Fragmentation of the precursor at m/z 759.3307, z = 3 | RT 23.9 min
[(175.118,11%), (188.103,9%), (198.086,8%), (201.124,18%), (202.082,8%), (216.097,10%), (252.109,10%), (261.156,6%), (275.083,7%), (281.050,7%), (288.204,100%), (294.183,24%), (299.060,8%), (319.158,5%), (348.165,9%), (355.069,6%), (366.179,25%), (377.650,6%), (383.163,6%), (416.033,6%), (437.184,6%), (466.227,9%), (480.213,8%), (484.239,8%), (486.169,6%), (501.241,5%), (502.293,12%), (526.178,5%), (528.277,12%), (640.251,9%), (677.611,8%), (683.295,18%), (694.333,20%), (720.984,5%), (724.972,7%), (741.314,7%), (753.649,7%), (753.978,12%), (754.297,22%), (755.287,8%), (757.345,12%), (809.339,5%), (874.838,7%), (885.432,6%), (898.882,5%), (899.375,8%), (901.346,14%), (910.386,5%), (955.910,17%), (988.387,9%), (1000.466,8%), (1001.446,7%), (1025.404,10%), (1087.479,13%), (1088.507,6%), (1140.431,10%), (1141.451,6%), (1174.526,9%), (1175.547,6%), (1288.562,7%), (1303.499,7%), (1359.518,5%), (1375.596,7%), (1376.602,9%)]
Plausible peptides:
- DLHNC[Carbamidomethyl]NFSNSSDKNDSFFK | 99%
PTMs: carbamidomethylation on C5; Elemental formula: C96H138N28O35S; Calculated monoisotopic mass: 2274.9600 Da; Share of listed intensity explained: 42%; Cleavages seen: 14 of 18; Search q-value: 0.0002; Measured neutral mass: 2274.970 Da
Annotated peaks: 201.12 is a2; 294.18 is y2; 348.17 is b3-18; 366.18 is b3; 377.65 is b6^2; 480.21 is b4; 526.18 is internal-HNC[Carbamidomethyl]N; 528.28 is y4; 640.25 is b5; 720.98 is y18^3; 753.65 is parent-17^3; 753.98 is parent-17^3 iso1; 754.30 is b6; 757.35 is y6; 874.84 is b15^2; 885.43 is y7; 898.88 is y15^2; 901.35 is b7; 955.91 is y16^2; 988.39 is b8; 1000.47 is y8; 1087.48 is y9; 1174.53 is y10; 1288.56 is y11; 1375.60 is y12; 1376.60 is y12 iso1
Likely interfering peptide: NTYDDTDPMFDGK (2+), giving 216.10 is b2; 319.16 is y3; 466.23 is y4; 809.34 is y7; 910.39 is y8; 1303.50 is y11

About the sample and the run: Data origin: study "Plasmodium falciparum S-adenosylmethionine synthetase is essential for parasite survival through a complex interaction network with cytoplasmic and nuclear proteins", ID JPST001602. Conditions of this sample: organism: Plasmodium falciparum; strain: NF54; extract: streptavidin pull-down of biotinylated proteins; method: nanoLC-MS/MS Orbitrap Exploris 480 DDA positive mode. The enzyme used for digestion was trypsin. These are HCD spectra.